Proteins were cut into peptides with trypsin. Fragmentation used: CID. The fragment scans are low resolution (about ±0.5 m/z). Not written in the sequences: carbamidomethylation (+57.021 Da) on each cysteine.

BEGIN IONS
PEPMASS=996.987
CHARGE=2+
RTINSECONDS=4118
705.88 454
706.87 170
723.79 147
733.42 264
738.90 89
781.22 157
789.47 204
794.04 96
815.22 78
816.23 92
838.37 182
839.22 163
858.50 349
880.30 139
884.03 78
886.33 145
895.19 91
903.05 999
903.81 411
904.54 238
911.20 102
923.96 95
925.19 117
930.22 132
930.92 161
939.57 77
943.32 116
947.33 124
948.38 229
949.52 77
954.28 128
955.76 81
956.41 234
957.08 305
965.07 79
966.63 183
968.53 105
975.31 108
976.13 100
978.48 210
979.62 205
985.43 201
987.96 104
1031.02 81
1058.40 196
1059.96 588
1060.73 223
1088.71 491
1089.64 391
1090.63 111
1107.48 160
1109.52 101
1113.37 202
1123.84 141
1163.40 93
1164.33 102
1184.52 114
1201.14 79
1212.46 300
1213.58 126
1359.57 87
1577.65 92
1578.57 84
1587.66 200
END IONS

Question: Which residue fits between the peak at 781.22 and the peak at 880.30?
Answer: The observed gap, 99.08, agrees with the residue mass of valine (V), 99.07.

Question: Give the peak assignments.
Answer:
y7	781.22
y8 +V	880.30
y11 +VGA	1107.48
b9	815.22
b10 +A	886.33
b11 +V	985.43
b13 +GA	1113.37
b14 +V	1212.46
b15 +F	1359.57
b17 +DI	1587.66
prec-H2O^2	987.96
b14 iso1	1213.58

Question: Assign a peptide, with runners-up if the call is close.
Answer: RGTGGVDTAAVGAVFDISNAD
Estimated probability: 99%